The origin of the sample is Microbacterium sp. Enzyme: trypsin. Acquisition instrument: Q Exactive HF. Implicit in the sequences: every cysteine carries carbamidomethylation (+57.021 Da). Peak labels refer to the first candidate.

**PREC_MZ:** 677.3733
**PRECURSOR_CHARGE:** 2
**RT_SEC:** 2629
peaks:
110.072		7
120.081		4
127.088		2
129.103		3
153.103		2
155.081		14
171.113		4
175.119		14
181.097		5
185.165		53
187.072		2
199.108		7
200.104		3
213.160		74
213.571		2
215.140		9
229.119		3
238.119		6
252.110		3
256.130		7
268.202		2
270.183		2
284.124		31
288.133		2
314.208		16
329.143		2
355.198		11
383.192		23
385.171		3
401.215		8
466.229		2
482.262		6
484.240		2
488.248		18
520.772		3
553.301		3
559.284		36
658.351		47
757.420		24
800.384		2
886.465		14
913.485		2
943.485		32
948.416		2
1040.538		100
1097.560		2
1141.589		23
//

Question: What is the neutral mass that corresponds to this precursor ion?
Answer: From (m/z − 1.00728) × 2 we get 1352.732 Da.

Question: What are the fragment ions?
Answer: int PG-CO 127.088, int PG 155.081, int VA 171.113, y1 175.119, int TP-H2O 181.097, a2 185.165, int GE 187.072, int TP 199.108, b2 213.160, int LT 215.140, int EV 229.119, int TPG-H2O 238.119, int TPG 256.130, int VVA 270.183, int PGE 284.124, b3 314.208, int VASP 355.198, int PGEV 383.192, int TPGE 385.171, y3 401.215, int PGEVV 482.262, y4 488.248, y10(2+) 520.772, int PGEVVA 553.301, y5 559.284, y6 658.351, y7 757.420, y8 886.465, y9 943.485, y10 1040.538, y11 1141.589

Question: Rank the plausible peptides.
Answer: VLTPGEVVASPER
Conf.: high, 99%
Could also be: none

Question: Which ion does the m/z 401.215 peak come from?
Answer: m/z 401.215 is y3: the last 3 residues (PER), charge 1+.

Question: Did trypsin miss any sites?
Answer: No missed sites.

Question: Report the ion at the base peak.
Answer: At m/z 1040.538: y10, corresponding to the last 10 residues (PGEVVASPER), charge 1+.

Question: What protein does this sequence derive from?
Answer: Aldehyde dehydrogenase family protein (NMQ05_07540, A0ACD4BA04, Microbacterium maritypicum), residues 254 to 266; number of other genes with the same peptide: 2.